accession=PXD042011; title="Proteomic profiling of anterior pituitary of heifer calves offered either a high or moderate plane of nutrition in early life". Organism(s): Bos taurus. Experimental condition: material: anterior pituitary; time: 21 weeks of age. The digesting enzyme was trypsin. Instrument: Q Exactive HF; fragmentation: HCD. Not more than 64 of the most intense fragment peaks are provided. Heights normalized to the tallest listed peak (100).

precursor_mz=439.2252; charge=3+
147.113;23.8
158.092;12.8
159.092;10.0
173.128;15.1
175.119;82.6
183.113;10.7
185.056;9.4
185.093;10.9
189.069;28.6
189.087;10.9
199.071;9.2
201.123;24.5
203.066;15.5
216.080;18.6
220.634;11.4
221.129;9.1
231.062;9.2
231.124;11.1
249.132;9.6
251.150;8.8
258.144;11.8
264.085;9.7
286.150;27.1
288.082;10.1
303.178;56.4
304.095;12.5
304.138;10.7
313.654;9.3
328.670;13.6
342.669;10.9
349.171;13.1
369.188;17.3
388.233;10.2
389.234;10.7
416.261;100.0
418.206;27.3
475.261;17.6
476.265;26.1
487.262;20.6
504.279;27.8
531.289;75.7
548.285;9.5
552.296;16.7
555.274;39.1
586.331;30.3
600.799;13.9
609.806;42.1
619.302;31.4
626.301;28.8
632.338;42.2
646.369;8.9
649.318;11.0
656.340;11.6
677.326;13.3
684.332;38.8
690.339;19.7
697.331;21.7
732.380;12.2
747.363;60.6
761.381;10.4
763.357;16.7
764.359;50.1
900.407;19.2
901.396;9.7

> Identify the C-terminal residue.
Arginine (R).

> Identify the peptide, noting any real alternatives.
PDRVSETDIQR (confident)

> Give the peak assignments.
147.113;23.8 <unassigned>
158.092;12.8 <y1-NH3>
159.092;10.0 <unassigned>
173.128;15.1 <unassigned>
175.119;82.6 <y1>
183.113;10.7 <unassigned>
185.056;9.4 <unassigned>
185.093;10.9 <a2>
189.069;28.6 <unassigned>
189.087;10.9 <unassigned>
199.071;9.2 <unassigned>
201.123;24.5 <unassigned>
203.066;15.5 <unassigned>
216.080;18.6 <unassigned>
220.634;11.4 <unassigned>
221.129;9.1 <unassigned>
231.062;9.2 <unassigned>
231.124;11.1 <unassigned>
249.132;9.6 <unassigned>
251.150;8.8 <unassigned>
258.144;11.8 <unassigned>
264.085;9.7 <unassigned>
286.150;27.1 <y2-NH3>
288.082;10.1 <unassigned>
303.178;56.4 <y2>
304.095;12.5 <unassigned>
304.138;10.7 <unassigned>
313.654;9.3 <unassigned>
328.670;13.6 <unassigned>
342.669;10.9 <b6++>
349.171;13.1 <unassigned>
369.188;17.3 <b3>
388.233;10.2 <unassigned>
389.234;10.7 <unassigned>
416.261;100.0 <y3>
418.206;27.3 <unassigned>
475.261;17.6 <unassigned>
476.265;26.1 <unassigned>
487.262;20.6 <unassigned>
504.279;27.8 <unassigned>
531.289;75.7 <y4>
548.285;9.5 <unassigned>
552.296;16.7 <y9++>
555.274;39.1 <unassigned>
586.331;30.3 <unassigned>
600.799;13.9 <y10-H2O++>
609.806;42.1 <y10++>
619.302;31.4 <unassigned>
626.301;28.8 <unassigned>
632.338;42.2 <y5>
646.369;8.9 <unassigned>
649.318;11.0 <unassigned>
656.340;11.6 <a6>
677.326;13.3 <unassigned>
684.332;38.8 <b6>
690.339;19.7 <unassigned>
697.331;21.7 <unassigned>
732.380;12.2 <unassigned>
747.363;60.6 <unassigned>
761.381;10.4 <y6>
763.357;16.7 <unassigned>
764.359;50.1 <unassigned>
900.407;19.2 <b8>
901.396;9.7 <unassigned>

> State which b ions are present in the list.
b3, b6 and b8.

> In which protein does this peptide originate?
Neuroendocrine protein 7B2 (SCG5, A0A3S5ZPW1), residues 44 to 54.

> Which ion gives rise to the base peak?
m/z 416.261 is due to y3, that is, the last 3 residues (IQR), charge 1+.

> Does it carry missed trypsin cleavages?
1 missed: after R3.